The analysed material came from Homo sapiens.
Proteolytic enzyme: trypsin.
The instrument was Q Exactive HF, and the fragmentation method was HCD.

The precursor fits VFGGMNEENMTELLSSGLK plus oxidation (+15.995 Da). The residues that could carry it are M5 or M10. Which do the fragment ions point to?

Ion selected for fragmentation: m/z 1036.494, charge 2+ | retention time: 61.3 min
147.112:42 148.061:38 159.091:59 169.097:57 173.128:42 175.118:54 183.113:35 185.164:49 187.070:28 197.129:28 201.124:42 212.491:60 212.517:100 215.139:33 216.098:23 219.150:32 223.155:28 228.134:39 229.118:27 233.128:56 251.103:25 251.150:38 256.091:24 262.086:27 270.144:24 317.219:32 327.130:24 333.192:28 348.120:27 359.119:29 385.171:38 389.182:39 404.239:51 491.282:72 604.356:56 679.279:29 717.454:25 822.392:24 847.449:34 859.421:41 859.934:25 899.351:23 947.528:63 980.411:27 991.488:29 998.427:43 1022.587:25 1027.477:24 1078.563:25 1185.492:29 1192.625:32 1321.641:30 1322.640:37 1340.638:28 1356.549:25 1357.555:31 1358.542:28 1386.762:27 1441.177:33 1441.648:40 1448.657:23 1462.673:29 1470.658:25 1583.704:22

The observation of y10 at 1078.563, y11 at 1192.625 and y12 at 1321.641 is consistent with M5 and inconsistent with M10. The location is M5: VFGGM[Oxidation]NEENMTELLSSGLK.

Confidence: 0.90
Interpreted peaks: 147.112 [y1], 219.150 [a2], 317.219 [y3], 491.282 [y5], 604.356 [y6], 717.454 [y7], 947.528 [y9], 1027.477 [p-H2O^2], 1078.563 [y10], 1192.625 [y11], 1321.641 [y12], 1322.640 [y12 iso1]